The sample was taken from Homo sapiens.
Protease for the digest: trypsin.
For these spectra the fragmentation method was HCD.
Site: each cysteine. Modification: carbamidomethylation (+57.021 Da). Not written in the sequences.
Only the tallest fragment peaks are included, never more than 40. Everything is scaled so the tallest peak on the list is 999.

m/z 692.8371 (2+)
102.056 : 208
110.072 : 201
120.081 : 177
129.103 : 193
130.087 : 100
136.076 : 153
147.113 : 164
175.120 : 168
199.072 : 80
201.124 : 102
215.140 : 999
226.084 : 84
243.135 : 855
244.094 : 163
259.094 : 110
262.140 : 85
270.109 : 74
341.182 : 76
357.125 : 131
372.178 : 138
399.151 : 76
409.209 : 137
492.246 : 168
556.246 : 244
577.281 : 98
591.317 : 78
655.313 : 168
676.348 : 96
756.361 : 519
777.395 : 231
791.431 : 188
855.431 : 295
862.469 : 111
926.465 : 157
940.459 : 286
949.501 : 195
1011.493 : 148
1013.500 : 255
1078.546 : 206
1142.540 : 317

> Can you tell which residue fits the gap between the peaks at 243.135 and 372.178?
It works out to 129.043, which fits glutamate (E) (residue mass 129.043).

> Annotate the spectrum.
y1+ +K at 147.113, y2+ +D at 262.140, y3+ +F at 409.209, y4+ +M(+15.99) at 556.246, y5+ +V at 655.313, y6+ +T at 756.361, y7+ +V at 855.431, y8+ +A at 926.465, y9+ +S at 1013.500, y10+ +E at 1142.540, b2+ +LE at 243.135, b3+ +E at 372.178, y1-H2O+ at 129.103, y1-NH3+ at 130.087, y4-CH4SO+ at 492.246, y5-CH4SO+ at 591.317, y7-CH4SO+ at 791.431, y8-CH4SO+ at 862.469, y9-CH4SO+ at 949.501, y10-CH4SO+ at 1078.546, a2+ at 215.140, int(VT) at 201.124, int(EE) at 259.094, E immonium at 102.056, F immonium at 120.081

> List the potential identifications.
1. LEESAVTVM(+15.99)FDK (99%)